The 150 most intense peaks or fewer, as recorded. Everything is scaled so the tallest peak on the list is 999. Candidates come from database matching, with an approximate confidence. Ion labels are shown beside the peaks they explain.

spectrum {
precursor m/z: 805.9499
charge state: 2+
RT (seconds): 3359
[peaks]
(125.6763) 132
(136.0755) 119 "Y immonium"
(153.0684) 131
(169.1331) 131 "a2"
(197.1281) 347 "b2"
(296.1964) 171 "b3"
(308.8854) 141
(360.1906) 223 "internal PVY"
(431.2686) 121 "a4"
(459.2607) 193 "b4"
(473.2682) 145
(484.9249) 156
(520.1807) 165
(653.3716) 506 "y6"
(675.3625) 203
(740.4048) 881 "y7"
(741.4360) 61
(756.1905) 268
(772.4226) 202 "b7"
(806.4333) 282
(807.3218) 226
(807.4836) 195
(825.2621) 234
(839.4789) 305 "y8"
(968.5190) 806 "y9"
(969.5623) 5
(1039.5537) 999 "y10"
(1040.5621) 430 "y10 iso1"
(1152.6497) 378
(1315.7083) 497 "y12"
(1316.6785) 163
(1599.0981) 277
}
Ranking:
1. VPVYIAEVSPPNLRG | 99%
Modifications: none
Formula: C74H119N19O21
Precursor mass error: +1.5 ppm
Bond coverage: 8 of 14
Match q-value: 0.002
Observed mass: 1609.885 Da
Order taken from the database: V1-P2, P10-G15

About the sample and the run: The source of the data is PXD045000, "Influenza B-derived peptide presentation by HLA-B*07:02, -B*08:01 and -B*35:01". The sample originates from Homo sapiens. Was there a digestion step? No, the peptides were measured without protease treatment. MS instrument: Q Exactive.